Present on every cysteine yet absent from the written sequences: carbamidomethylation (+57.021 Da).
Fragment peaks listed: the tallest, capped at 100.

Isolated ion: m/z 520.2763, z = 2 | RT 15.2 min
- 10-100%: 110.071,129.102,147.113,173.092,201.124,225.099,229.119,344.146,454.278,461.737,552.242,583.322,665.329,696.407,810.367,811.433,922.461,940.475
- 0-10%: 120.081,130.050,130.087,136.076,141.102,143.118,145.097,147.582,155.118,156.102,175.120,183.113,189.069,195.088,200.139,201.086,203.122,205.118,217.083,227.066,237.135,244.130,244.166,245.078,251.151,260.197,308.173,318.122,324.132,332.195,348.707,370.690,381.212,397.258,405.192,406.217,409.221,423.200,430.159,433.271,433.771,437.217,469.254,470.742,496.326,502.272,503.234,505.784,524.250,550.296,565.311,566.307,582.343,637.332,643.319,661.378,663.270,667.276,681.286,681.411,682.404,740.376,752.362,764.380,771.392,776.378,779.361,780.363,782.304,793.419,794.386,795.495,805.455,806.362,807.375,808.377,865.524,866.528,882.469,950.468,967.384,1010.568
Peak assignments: [(147.113, "y1 +K"), (260.197, "y2 +I"), (397.258, "y3 +H"), (454.278, "y4 +G"), (583.322, "y5 +E"), (696.407, "y6 +L"), (348.707, "y6(2+)"), (811.433, "y7 +D"), (406.217, "y7(2+)"), (940.475, "y8 +E"), (470.742, "y8(2+)"), (229.119, "b2 +VE"), (344.146, "b3 +D"), (780.363, "b7"), (129.102, "y1-18"), (130.087, "y1-17"), (565.311, "y5-18"), (793.419, "y7-18"), (922.461, "y8-18"), (461.737, "y8-18(2+)"), (201.124, "a2"), (752.362, "a7"), (195.088, "internal GH"), (217.083, "internal ED-28"), (227.066, "internal ED-18"), (245.078, "internal ED"), (251.151, "internal HI"), (308.173, "internal GHI"), (324.132, "internal EGH"), (437.217, "internal LEGH"), (110.071, "H immonium")]
Proposed peptide: VEDLEGHIK
Match probability: 0.99
Modifications: none; Formula: C45H74N12O16; Monoisotopic mass: 1038.5346 Da; Error: +3.3 ppm; Share of listed intensity explained: 65%; Bond coverage: 8 of 8; From protein: Early endosome antigen 1 (Eea1, Q8BL66); Organism: Mus musculus
Probably co-isolated: TAALVLHGQK (2+), giving b2 173.092, b3 244.130, y3 332.195, y4 469.254, y6 681.411, y8 865.524

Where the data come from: Derived from Mus musculus. Experimental condition: material: primary myoblasts; genotype: floxed control (Tnf flox); time: 2 days differentiation; extract: cytoplasmic protein fraction. Digestion was done with trypsin. Data were collected with HCD fragmentation on Orbitrap Exploris 480.